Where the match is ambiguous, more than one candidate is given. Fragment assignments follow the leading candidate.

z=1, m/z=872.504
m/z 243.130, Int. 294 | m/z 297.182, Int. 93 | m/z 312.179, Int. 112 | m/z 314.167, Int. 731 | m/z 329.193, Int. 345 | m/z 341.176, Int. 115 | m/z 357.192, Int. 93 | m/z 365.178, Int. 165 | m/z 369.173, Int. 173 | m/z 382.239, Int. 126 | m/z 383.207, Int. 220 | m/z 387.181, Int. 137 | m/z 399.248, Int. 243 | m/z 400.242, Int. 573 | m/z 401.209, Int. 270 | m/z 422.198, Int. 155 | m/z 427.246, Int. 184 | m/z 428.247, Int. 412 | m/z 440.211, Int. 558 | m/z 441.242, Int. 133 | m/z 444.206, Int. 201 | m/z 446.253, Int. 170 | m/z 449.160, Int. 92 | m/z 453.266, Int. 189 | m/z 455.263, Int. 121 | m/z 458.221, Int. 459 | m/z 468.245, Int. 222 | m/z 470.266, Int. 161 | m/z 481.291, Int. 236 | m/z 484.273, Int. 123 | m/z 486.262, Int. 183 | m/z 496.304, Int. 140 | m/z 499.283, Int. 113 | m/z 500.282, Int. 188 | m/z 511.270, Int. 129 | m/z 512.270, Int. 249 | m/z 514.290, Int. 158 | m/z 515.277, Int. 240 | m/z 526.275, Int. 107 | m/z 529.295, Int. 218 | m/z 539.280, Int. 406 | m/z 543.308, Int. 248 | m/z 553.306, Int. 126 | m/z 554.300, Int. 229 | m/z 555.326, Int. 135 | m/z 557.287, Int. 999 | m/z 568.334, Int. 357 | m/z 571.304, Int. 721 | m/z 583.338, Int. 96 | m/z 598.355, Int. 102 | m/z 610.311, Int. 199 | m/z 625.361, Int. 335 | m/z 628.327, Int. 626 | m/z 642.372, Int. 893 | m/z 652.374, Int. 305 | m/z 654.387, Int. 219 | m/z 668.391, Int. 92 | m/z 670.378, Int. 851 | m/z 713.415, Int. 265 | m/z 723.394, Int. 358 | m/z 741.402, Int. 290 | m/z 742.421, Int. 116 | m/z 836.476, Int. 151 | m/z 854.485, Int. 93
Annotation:
* 243.130 = b2
* 314.167 = b3
* 399.248 = a4
* 427.246 = b4
* 428.247 = y5-H2O
* 446.253 = y5
* 514.290 = b5
* 543.308 = a6
* 553.306 = b6-H2O
* 571.304 = b6
* 642.372 = a7
* 652.374 = b7-H2O
* 670.378 = b7
* 713.415 = a8
* 723.394 = b8-H2O
* 741.402 = b8
* 854.485 = prec-H2O
Top hit: LEALSGVAL - almost certain, 99%
Formula: C39H69N9O13
Calculated mass: 871.5015 Da
Explained intensity: 37%
Cleavages seen: 7 of 8
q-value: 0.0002
Measured neutral mass: 871.497 Da

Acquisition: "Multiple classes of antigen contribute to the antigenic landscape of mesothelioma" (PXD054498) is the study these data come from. The specimen is from Homo sapiens. Recorded for this sample: material: pleural effusion cells; clinical group: epithelioid malignant pleural mesothelioma; extract: HLA class I peptides (W6/32 immunoprecipitation). Measurement was carried out with no protease digestion. The experiment used Bruker Daltonics timsTOF series as its mass spectrometer.